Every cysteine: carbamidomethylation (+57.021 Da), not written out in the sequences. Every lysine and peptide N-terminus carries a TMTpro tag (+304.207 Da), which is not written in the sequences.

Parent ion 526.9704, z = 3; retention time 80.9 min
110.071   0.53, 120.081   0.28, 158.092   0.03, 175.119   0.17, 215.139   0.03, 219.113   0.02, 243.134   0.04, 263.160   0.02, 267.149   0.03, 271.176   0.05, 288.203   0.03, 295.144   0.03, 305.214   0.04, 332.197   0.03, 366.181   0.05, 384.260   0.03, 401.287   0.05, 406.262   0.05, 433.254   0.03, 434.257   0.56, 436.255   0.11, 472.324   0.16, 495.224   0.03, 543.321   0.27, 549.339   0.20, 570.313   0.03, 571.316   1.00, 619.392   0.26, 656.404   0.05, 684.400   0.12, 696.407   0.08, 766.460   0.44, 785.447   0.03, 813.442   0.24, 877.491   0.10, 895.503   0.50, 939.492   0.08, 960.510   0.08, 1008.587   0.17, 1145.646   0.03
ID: EHLEFFALLR
Certainty: high
Runners-up: none
PTMs: only the fixed ones
Monoisotopic mass: 1577.8891 Da
Precursor mass error: +0.2 ppm
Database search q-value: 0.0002
Interpreted peaks:
b2	571.316
b1	434.257
immonium H	110.071
y7	895.503
y6	766.460
immonium F	120.081
a2	543.321
y5	619.392
b4	813.442
y1	175.119
y8	1008.587
y4	472.324
b3	684.400
y7-18	877.491
b5	960.510
FFA internal	366.181
a1	406.262
y2-17	271.176
a3	656.404
y3	401.287
tag ion	305.214
LE internal	243.134
y3-17	384.260
y2	288.203
y1-17	158.092
LE-28 internal	215.139
a4	785.447
FF internal	295.144
EFFA internal	495.224
FAL internal	332.197
y9	1145.646
FF-28 internal	267.149
FA internal	219.113

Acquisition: Taxonomy: Rattus norvegicus. The sample: material: hippocampus; time: aged (70 weeks old at start); tmt mix: ethanol gavage and water gavage rats; fraction: 11. Digested with trypsin. Acquired on Q Exactive HF.